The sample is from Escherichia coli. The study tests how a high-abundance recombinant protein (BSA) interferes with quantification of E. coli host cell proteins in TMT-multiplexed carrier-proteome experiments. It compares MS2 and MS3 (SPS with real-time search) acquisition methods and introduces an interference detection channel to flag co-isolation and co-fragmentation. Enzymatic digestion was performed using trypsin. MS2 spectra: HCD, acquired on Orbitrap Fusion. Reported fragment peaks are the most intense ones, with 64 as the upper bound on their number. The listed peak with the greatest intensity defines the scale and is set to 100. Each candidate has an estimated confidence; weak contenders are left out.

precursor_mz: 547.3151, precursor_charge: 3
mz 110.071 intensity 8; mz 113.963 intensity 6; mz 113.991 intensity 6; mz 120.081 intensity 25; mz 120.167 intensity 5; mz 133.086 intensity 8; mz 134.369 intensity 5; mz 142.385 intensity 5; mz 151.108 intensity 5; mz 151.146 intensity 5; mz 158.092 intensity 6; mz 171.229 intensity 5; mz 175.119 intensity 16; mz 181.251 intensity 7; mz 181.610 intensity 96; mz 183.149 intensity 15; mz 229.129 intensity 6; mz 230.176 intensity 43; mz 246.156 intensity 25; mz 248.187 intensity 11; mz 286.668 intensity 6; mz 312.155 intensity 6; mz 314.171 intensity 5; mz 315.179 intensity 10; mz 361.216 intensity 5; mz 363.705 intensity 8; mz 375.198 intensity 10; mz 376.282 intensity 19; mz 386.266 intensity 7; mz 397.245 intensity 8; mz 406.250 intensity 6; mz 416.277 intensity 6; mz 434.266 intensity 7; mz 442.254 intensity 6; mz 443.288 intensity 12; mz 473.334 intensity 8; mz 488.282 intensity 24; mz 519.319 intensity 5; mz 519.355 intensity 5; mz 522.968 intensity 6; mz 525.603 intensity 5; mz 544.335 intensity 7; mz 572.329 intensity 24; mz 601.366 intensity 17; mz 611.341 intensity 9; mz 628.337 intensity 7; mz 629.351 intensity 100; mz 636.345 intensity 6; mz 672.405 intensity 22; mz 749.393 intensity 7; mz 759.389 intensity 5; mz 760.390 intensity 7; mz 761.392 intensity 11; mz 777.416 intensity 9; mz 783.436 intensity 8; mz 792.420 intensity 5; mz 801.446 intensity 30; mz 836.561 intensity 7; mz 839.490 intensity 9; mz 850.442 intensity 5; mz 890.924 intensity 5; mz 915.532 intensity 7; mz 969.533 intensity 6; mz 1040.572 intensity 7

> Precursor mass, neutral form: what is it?
1638.923 Da = 3 × (m/z − 1.00728).

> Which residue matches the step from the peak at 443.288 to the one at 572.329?
For a gap of 129.041, the match is glutamate (E), with residue mass 129.043.

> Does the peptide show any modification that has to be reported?
Yes, specifically a TMT 6/10/11-plex tag on the N-terminus.

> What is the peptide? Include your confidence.
- (+229.16)-GVGEGPIEAIIEAR, probability 99%

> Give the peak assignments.
175.119 y1; 246.156 y2; 375.198 y3; 488.282 y4; 601.366 y5; 672.405 y6; 801.446 y7; 386.266 b2; 443.288 b3; 572.329 b4; 629.351 b5; 839.490 b7; 158.092 y1-NH3; 229.129 y2-NH3; 783.436 y7-H2O; 611.341 b5-H2O; 314.171 internal IEA